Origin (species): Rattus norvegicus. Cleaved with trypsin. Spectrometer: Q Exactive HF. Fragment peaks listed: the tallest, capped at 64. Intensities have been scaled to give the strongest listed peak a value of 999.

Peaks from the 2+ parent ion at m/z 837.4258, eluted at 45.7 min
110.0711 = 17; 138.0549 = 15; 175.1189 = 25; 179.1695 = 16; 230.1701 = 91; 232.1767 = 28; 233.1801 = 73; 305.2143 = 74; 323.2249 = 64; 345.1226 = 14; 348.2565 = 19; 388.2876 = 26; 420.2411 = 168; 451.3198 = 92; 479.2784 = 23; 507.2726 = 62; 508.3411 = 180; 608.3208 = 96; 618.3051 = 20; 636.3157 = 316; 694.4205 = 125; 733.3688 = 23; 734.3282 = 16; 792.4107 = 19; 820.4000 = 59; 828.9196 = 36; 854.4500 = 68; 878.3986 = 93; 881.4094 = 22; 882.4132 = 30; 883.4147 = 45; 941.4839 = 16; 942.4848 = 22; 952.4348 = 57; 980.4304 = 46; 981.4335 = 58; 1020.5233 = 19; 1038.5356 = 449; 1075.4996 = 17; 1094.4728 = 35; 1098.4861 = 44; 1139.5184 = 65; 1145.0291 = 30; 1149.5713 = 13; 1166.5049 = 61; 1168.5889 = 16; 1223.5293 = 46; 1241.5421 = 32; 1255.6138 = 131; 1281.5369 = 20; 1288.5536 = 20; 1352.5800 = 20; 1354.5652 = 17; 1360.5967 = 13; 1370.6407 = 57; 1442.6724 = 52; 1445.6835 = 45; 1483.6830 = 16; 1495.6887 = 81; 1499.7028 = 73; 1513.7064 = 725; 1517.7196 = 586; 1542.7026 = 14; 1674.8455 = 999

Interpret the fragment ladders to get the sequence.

The precursor at m/z 837.4258, charge 2+, has a neutral mass of 1672.837 Da.

From the C-terminus, the y series, with water plus one proton (19.018) as its origin:
y1 451.3198: +432.3020 = K(+304.21)
y2 508.3411: +57.0213 = G
y3 694.4205: +186.0794 = W
y4 854.4500: +160.0295 = C(+57.02)
y5 941.4839: +87.0339 = S
y6 1038.5356: +97.0517 = P
Remaining mass between the last y ion and MH+: 635.31 = unidentified residues

b series (read from the N-terminus; start 1.007, a proton):
b1 420.2411: +419.2338 = D with the terminal +304.21
b2 507.2726: +87.0315 = S
b3 636.3157: +129.0431 = E
b4 733.3688: +97.0531 = P
b5 820.4000: +87.0312 = S
b6 980.4304: +160.0304 = C(+57.02)
b7 1166.5049: +186.0745 = W
b8 1223.5293: +57.0244 = G
From the last b ion to the whole peptide (MH+ - H2O): 432.30 = K(+304.21)

The matched peptide is [TMTpro]-DSEPSC[Carbamidomethyl]WGK[TMTpro], calculated mass 1672.838 Da.

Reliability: 0.99
Fragment assignments:
305.2143  intact tag
345.1226  PSC[Carbamidomethyl] internal
420.2411  b1
451.3198  y1
479.2784  a2
507.2726  b2
508.3411  y2
608.3208  a3
618.3051  b3-H2O
636.3157  b3
694.4205  y3
733.3688  b4
792.4107  a5
820.4000  b5
828.9196  parent-NH3++
854.4500  y4
941.4839  y5
952.4348  a6
980.4304  b6
1020.5233  y6-H2O
1038.5356  y6
1149.5713  y7-H2O
1166.5049  b7
1223.5293  b8